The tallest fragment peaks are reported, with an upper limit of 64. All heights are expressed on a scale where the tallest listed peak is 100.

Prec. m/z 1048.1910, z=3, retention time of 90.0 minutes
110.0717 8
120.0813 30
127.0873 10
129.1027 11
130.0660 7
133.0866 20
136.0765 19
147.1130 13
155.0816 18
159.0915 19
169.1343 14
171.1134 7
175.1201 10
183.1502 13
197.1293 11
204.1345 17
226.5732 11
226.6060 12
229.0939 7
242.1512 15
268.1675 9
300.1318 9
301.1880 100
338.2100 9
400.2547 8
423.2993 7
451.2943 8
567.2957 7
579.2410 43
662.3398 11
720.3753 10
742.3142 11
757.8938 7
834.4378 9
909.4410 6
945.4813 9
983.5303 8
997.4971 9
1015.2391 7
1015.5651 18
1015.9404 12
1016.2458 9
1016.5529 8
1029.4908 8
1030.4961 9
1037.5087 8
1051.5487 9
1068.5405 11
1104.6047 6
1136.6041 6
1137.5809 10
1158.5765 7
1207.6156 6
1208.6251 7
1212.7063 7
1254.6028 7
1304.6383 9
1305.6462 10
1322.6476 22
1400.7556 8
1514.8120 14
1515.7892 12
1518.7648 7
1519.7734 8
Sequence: GPIENLFDHIADPVANNAWAYATN[Deamidated]FVPGK
Estimated probability: 95%
Modified residues: deamidation on N24
Elemental formula: C145H208N36O43
Theoretical neutral mass: 3141.5196 Da
Mass error: +10.0 ppm
Matched intensity: 55%
Residues whose order the peaks leave open: G1-P2, E4-A11, P13-V14, A15-N17, A22-T23, N24-F25
Peak identities: 147.1130 [y1 +K], 204.1345 [y2 +G], 301.1880 [y3 +P], 400.2547 [y4 +V], 662.3398 [y6 +N[Deamidated]F], 834.4378 [y8 +AT], 997.4971 [y9 +Y], 1068.5405 [y10 +A], 1254.6028 [y11 +W], 155.0816 [b2 +GP], 268.1675 [b3 +I], 1207.6156 [b11], 1322.6476 [b12 +D], 1518.7648 [b14 +PV], 909.4410 [b17²⁺ +ANN], 129.1027 [y1-H2O], 1304.6383 [b12-H2O], 1029.4908 [b19-NH3²⁺], 127.0873 [a2], 169.1343 [int(PV-CO)], 171.1134 [int(VA)], 197.1293 [int(PV)], 229.0939 [int(NN)], 300.1318 [int(ANN)], 110.0717 [imm H], 120.0813 [imm F], 136.0765 [imm Y], 159.0915 [imm W], 1208.6251 [b11 13C], 1305.6462 [b12-H2O 13C], 1519.7734 [b14 13C]

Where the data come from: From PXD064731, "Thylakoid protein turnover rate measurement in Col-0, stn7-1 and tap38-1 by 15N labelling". Sample origin: Arabidopsis thaliana. Thylakoid proteins reduced (TCEP), alkylated (iodoacetamide), trypsin in-solution digest, C18 desalting; nano-LC (Ultimate 3000, PepMap C18) on Orbitrap Exploris 240 with a long acetonitrile gradient; 15N metabolic labelling for turnover. The peptides result from digestion with trypsin. Instrument = Orbitrap Exploris 240; fragmentation = HCD.